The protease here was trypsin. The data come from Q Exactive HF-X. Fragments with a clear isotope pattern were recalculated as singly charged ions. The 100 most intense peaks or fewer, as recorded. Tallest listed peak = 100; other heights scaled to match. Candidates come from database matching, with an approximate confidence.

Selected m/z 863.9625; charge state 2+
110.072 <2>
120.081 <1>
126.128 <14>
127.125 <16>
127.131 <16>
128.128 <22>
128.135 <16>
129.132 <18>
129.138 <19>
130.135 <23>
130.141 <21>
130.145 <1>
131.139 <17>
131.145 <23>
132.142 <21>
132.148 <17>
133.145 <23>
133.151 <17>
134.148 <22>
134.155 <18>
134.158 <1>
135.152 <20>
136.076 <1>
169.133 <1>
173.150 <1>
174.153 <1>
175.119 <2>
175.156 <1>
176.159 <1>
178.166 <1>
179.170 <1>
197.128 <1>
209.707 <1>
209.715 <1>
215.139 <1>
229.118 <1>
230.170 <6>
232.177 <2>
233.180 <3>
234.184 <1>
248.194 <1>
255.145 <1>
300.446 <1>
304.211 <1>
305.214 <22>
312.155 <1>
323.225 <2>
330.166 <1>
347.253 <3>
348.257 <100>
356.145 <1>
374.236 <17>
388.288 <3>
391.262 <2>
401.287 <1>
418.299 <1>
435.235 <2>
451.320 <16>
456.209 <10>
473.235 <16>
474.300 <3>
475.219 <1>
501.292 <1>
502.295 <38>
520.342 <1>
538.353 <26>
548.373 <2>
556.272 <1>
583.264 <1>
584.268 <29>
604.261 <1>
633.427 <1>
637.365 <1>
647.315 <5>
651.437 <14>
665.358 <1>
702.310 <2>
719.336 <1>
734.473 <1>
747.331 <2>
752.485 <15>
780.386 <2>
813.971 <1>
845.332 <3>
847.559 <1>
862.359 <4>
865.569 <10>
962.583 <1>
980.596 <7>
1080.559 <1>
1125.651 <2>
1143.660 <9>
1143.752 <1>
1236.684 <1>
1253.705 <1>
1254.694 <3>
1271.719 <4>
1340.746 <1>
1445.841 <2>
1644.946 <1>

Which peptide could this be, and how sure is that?
1) (+304.21)-C(+47.98)QYDLTLSK(+304.21) (90%)

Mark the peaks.
ion	m/z
reporter	126.13
reporter	127.13
reporter	127.13
reporter	128.13
reporter	128.14
reporter	129.13
reporter	129.14
reporter	130.14
reporter	130.14
reporter	130.15
reporter	131.14
reporter	131.15
reporter	132.14
reporter	132.15
reporter	133.15
reporter	133.15
reporter	134.15
reporter	134.16
reporter	134.16
reporter	135.15
imm Y	136.08
cleaved tag	305.21
internal DLT-H2O	312.16
internal DLT	330.17
y1	451.32
b1	456.21
y2-H2O	520.34
y2	538.35
a2	556.27
b2	584.27
y3-H2O	633.43
y3	651.44
a3	719.34
y4-H2O	734.47
b3	747.33
y4	752.49
b4-NH3	845.33
y5-H2O	847.56
b4	862.36
y5	865.57
y6-H2O	962.58
y6	980.60
y7-H2O	1125.65
y7	1143.66
y8-H2O	1253.71
y8-NH3	1254.69
y8	1271.72

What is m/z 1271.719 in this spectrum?
It is y8 at m/z 1271.719: the last 8 residues (QYDLTLSK), charge 1+.